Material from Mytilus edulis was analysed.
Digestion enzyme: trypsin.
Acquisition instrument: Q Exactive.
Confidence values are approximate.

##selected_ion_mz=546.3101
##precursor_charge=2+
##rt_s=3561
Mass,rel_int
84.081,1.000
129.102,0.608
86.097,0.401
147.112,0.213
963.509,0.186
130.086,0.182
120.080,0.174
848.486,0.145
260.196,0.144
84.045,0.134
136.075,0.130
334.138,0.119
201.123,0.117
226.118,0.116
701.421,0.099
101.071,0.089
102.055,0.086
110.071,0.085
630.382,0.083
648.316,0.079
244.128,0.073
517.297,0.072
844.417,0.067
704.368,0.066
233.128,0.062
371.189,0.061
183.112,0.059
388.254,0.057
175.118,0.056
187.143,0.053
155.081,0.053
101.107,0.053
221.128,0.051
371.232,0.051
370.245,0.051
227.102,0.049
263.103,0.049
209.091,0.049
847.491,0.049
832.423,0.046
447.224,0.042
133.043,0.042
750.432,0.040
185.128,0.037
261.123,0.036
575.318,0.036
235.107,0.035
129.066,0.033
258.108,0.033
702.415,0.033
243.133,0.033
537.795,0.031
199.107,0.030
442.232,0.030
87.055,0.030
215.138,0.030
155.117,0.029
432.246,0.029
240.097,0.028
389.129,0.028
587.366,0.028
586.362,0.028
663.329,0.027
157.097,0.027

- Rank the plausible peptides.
  KDFALEQLK
Chance of being right: 99%

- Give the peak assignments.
  Imm-E-H2O 84.045; Imm-K-NH3 84.081; Imm-L/I 86.097; Imm-Q 101.071; a1 101.107; Imm-E 102.055; Imm-F 120.080; y1-H2O 129.102; y1-NH3 130.086; y1 147.112; b2-H2O 226.118; b2-NH3 227.102; b2 244.128; y2 260.196; internal DFA 334.138; y3-H2O 370.245; internal LEQ 371.189; y3-NH3 371.232; y3 388.254; internal ALEQ 442.232; internal DFAL 447.224; y4 517.297; precursor-NH3++ 537.795; b5 575.318; y5 630.382; y6 701.421; b6 704.368; b7 832.423; y7 848.486; y8 963.509

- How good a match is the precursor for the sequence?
  m/z (calc) = 546.3084; error = +3.1 ppm.